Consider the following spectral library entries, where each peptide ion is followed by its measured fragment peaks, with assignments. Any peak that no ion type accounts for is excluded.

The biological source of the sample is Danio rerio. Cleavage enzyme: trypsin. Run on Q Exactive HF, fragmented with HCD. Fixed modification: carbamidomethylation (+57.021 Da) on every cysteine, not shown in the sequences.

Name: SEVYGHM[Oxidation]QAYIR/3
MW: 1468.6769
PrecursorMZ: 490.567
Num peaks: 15
110.072 51 Imm-H
136.076 100 Imm-Y
175.120 32 y1
189.087 74 a2
217.083 75 b2
435.734 22 y7-CH4SO²⁺
467.732 18 y7²⁺
496.241 18 y8²⁺
496.744 21 y8²⁺+i
545.774 27 y9-CH4SO²⁺
577.778 26 y9²⁺
595.309 15 y10-CH4SO²⁺
627.308 20 y10²⁺
650.360 22 y5
797.396 17 y6
ID confidence: 99%

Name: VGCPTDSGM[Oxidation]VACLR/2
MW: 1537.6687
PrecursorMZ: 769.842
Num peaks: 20
129.102 32 a2
133.043 96 Imm-C(cam)
175.119 40 y1
304.115 18 internal TDS
317.128 50 b3
519.274 21 y4
611.780 93 y11²⁺
618.344 19 y5
691.792 32 y12²⁺
701.376 15 y6-CH4SO
737.837 17 precursor-CH4SO²⁺
758.402 18 y7-CH4SO
822.399 17 y7
845.435 19 y8-CH4SO
909.420 27 y8
1024.453 31 y9
1107.493 18 y10-H2O
1125.509 25 y10
1158.551 51 y11-CH4SO
1222.545 100 y11
ID confidence: 99%